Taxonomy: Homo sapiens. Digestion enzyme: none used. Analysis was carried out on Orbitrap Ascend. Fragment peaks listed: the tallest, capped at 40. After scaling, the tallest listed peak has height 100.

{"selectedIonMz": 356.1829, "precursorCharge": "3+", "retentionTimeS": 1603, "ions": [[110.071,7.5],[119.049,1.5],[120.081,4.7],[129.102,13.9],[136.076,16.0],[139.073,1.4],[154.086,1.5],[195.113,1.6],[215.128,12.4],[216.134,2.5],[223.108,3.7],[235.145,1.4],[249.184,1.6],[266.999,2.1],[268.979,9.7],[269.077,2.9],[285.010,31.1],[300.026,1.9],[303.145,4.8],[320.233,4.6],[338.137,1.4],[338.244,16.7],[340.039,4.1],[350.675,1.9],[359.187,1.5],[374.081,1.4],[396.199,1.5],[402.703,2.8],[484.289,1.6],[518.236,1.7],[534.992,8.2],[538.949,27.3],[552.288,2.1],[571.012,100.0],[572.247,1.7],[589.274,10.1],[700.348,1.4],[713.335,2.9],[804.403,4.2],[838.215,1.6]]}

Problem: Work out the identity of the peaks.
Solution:
y_2: 303.145
y_4: 518.236
y_5: 589.274
y_6++: 359.187
y_7: 804.403
y_7++: 402.703
y_5-NH3: 572.247
y_6-NH3: 700.348
y_6-NH3++: 350.675
a_2: 235.145
imm H: 110.071
imm F: 120.081
imm Y: 136.076

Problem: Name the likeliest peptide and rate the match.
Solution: VYSKATNHF
Conf.: 0.99

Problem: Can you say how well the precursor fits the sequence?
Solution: Calculation gives m/z 356.1821, hence an error of +2.4 ppm.

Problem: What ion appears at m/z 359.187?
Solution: That peak, m/z 359.187, is y_6++: the last 6 residues (KATNHF), charge 2+.

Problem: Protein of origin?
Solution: Zinc finger protein castor homolog 1 (CASZ1, Q86V15), residues 660 to 668.

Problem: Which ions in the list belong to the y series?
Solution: y2, y4, y5, y6 and y7.